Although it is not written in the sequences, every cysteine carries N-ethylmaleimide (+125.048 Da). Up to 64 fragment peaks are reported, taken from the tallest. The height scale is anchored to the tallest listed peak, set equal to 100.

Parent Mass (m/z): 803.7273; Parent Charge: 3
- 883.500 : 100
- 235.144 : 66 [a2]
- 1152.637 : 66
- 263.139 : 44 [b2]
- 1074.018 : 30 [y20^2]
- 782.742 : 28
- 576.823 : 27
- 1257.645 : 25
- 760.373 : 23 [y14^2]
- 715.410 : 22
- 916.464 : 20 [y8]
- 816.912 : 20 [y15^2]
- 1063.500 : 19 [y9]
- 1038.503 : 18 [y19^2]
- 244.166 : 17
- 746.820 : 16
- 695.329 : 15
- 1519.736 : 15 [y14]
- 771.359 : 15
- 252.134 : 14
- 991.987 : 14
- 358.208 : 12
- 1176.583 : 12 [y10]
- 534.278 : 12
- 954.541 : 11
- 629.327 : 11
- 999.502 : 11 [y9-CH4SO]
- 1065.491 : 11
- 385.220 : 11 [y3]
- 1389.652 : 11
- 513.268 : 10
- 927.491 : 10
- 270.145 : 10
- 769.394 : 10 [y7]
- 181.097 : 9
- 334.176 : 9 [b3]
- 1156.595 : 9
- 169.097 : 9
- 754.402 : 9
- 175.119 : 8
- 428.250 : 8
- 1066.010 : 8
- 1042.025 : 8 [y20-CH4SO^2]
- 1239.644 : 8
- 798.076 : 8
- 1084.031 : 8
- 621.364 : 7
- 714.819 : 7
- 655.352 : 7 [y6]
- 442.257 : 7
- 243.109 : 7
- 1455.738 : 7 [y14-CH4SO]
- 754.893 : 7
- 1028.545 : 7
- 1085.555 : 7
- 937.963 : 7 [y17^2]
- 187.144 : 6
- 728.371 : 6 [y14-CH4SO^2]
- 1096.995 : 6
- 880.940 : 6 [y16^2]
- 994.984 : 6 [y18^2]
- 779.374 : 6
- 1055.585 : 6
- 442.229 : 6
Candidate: VYASNNQLGGTQIM(+15.99)FNNGVTHK (almost certain)
Modified residues: oxidation on M14
Molecular formula: C103H161N31O34S
Theoretical neutral mass: 2408.1543 Da
Mass error: +2.4 ppm
Share of listed intensity explained: 36%
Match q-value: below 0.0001
Taxon: Drosophila melanogaster
Precursor neutral mass: 2408.160 Da

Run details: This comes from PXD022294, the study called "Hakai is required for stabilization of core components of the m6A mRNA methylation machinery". The sample analysed here came from Drosophila melanogaster. Experimental condition: strain: S2R+; material: cells; genotype: control knockdown (lacZ dsRNA). The digesting enzyme was trypsin. Fragmentation by HCD; spectra measured on Q Exactive Plus.